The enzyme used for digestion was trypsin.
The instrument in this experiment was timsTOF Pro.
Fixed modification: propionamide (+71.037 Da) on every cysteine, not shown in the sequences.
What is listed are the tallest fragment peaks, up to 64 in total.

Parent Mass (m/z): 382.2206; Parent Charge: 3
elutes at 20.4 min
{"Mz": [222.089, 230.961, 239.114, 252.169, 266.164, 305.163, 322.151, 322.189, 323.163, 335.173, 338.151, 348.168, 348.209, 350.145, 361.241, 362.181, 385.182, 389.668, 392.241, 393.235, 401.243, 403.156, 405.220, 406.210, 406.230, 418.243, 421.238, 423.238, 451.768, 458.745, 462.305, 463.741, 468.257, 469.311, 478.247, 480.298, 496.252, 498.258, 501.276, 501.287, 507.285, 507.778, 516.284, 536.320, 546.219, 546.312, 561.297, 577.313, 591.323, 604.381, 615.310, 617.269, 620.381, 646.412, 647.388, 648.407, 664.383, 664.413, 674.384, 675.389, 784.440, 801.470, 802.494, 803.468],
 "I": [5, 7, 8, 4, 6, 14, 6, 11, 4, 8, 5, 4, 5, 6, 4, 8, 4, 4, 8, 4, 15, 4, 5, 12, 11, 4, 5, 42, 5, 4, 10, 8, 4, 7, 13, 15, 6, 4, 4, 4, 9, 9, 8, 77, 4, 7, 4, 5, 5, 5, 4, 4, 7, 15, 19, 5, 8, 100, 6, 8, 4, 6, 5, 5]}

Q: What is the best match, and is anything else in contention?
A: IETHKLTFR, probability 0.99

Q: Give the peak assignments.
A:
664.413 → y5
536.320 → y4
423.238 → y3
647.388 → y5-NH3
646.412 → y5-H2O
401.243 → y6²⁺
305.163 → y2-NH3
406.210 → y3-NH3
322.189 → y2
507.285 → y8-H2O²⁺
507.778 → y8-NH3²⁺
516.284 → y8²⁺
392.241 → y6-H2O²⁺
239.114 → int. TH
496.252 → int. ETHK
801.470 → y6
266.164 → int. HK
591.323 → b5-H2O
405.220 → y3-H2O
451.768 → y7²⁺
784.440 → y6-NH3

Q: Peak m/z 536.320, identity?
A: m/z 536.320: y4, the last 4 residues (LTFR), charge 1+.